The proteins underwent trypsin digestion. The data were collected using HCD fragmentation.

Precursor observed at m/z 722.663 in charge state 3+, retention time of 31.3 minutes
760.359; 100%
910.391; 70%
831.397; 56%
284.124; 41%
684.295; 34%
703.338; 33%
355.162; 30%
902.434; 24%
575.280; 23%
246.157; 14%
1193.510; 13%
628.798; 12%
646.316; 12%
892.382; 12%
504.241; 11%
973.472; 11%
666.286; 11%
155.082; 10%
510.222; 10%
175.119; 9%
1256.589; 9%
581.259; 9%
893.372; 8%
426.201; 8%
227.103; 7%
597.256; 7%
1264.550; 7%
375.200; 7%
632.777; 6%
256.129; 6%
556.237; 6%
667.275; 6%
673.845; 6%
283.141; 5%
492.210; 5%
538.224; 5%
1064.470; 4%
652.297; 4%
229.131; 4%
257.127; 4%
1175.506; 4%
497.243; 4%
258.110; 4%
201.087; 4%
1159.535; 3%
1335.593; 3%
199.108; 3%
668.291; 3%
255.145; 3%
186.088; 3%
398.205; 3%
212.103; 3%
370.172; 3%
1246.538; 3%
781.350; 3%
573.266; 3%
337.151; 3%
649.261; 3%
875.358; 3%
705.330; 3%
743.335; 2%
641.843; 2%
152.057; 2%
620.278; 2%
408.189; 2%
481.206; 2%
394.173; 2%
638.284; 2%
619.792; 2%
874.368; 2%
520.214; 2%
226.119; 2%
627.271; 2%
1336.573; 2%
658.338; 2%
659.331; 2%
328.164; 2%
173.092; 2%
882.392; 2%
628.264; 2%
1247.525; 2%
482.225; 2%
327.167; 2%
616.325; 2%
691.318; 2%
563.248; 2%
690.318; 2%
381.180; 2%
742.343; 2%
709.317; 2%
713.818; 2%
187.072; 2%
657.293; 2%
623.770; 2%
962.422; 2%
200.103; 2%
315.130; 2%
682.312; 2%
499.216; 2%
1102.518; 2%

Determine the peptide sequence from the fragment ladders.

The precursor at m/z 722.663 with charge 3+ has a neutral mass of 2164.967 Da.

With water plus a proton (19.018) as the starting point, the y ladder from the C-terminus reads:
y1 175.119: +156.101 = R
y2 246.157: +71.038 = A
y3 375.200: +129.043 = E
y4 504.241: +129.041 = E
y5 575.280: +71.039 = A
y6 646.316: +71.036 = A
y7 703.338: +57.022 = G
y8 760.359: +57.021 = G
y9 831.397: +71.038 = A
y10 902.434: +71.037 = A
y11 973.472: +71.038 = A
y12 1102.518: +129.046 = E
y13 1159.535: +57.017 = G
y14 1256.589: +97.054 = P
From the end of the y ladder to the whole peptide (MH+): 909.39 = a gap, not read here

b ladder from the N-terminus, baseline proton = 1.007:
b2 155.082: +154.075 = a mass that would fit G + P
b3 212.103: +57.021 = G
b4 283.141: +71.038 = A
b5 370.172: +87.031 = S
b 556.237: +186.065 = a mass that would fit W, or A + D, or E + G
b 684.295: +128.058 = Q
b 781.350: +97.055 = P
b 910.391: +129.041 = E
b 1064.470: +154.079 = a mass that would fit G + P
b 1193.510: +129.040 = E
b 1264.550: +71.040 = A
b 1335.593: +71.043 = A

What the steps support is [154.075 Da]GAS[186.065 Da]QPEPGEAAAGGAAEEAR; they leave the rest open.

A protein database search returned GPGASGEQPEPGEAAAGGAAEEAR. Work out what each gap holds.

154.075 = GP (calculated 154.074)
186.065 = GE (calculated 186.064)
Calculated mass 2164.962 Da; observed 2164.967 Da.

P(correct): 0.95
Assignments:
760.359 → y8
910.391 → b10
831.397 → y9
284.124 → internal-EPG
684.295 → b8
703.338 → y7
355.162 → internal-EQP
902.434 → y10
575.280 → y5
246.157 → y2
1193.510 → b13
628.798 → y14++
646.316 → y6
892.382 → b10-H2O
504.241 → y4
973.472 → y11
666.286 → b8-H2O
155.082 → b2
510.222 → internal-PEPGE
175.119 → y1
1256.589 → y14
581.259 → internal-PEPGEA
893.372 → b10-NH3
426.201 → internal-PGEAA
227.103 → internal-PE
1264.550 → b14
375.200 → y3
556.237 → b7
667.275 → b8-NH3
283.141 → b4
538.224 → b7-H2O
1064.470 → b12
652.297 → y21+++
229.131 → y2-NH3
257.127 → internal-AAGG
1175.506 → b13-H2O
258.110 → internal-EQ
201.087 → internal-EA
1159.535 → y13
1335.593 → b15
199.108 → internal-PE-CO
255.145 → a4
186.088 → internal-AGG
212.103 → b3
370.172 → b5
1246.538 → b14-H2O
781.350 → b9
337.151 → internal-EQP-H2O
743.335 → y8-NH3
619.792 → y14-H2O++
226.119 → internal-QP
173.092 → internal-EA-CO
882.392 → a10
1247.525 → b14-NH3
381.180 → internal-PEPG
742.343 → y8-H2O
187.072 → internal-GE
200.103 → internal-AAG
315.130 → internal-GEQ
499.216 → internal-PGASGE
1102.518 → y12